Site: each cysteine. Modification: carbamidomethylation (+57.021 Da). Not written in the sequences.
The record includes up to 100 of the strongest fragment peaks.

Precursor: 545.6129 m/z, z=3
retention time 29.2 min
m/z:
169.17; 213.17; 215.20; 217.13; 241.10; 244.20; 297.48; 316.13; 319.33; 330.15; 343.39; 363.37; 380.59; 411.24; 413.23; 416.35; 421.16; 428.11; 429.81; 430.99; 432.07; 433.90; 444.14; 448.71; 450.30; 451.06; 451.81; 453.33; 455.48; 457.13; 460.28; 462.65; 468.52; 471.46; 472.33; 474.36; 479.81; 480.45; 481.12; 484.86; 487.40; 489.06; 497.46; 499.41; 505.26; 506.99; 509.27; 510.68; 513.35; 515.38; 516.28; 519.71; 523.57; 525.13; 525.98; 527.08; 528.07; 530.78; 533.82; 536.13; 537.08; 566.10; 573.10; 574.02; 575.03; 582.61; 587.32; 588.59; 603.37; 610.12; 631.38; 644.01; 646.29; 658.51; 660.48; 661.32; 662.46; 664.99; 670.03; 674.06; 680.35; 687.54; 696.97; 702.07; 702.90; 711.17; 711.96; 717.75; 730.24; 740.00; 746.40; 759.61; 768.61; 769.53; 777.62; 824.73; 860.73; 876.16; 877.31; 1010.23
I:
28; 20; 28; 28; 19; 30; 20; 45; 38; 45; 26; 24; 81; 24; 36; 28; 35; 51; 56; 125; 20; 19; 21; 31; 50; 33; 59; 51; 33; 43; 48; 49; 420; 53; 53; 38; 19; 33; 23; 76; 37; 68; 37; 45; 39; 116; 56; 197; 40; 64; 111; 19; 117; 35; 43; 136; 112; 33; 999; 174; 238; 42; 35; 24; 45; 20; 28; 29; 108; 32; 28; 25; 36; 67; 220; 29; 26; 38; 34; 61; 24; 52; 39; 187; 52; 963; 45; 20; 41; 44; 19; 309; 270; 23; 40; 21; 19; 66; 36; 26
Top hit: VDTNGKGGFTWEVPK (confidence 0.99)
Precursor error: +4.2 ppm; Intensity explained: 37%; Bond coverage: 9 of 14; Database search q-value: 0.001; Observed mass: 1633.817 Da; Order taken from the database: G7-F9, W11-E12, V13-K15
Fragment matches: 343.39 y3+, 658.51 y5+, 759.61 y6+, 380.59 y6++, 510.68 y9++, 603.37 y11++, 660.48 y12++, 711.17 y13++, 768.61 y14++, 215.20 b2+, 487.40 b5+, 702.07 y13-H2O++, 468.52 y13-H2O+++

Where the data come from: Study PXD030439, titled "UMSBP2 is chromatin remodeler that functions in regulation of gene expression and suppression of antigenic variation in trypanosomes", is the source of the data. Sample from Trypanosoma brucei. Experimental condition: material: cell lysate; treatment: affinity pull-down with TbUMSBP2 bait; extract: high-salt eluate, SDS-PAGE gel band, tryptic digest. The proteins had been digested by trypsin. Spectra were recorded on LTQ Orbitrap using CID fragmentation. The fragment scans are low resolution (about ±0.5 m/z).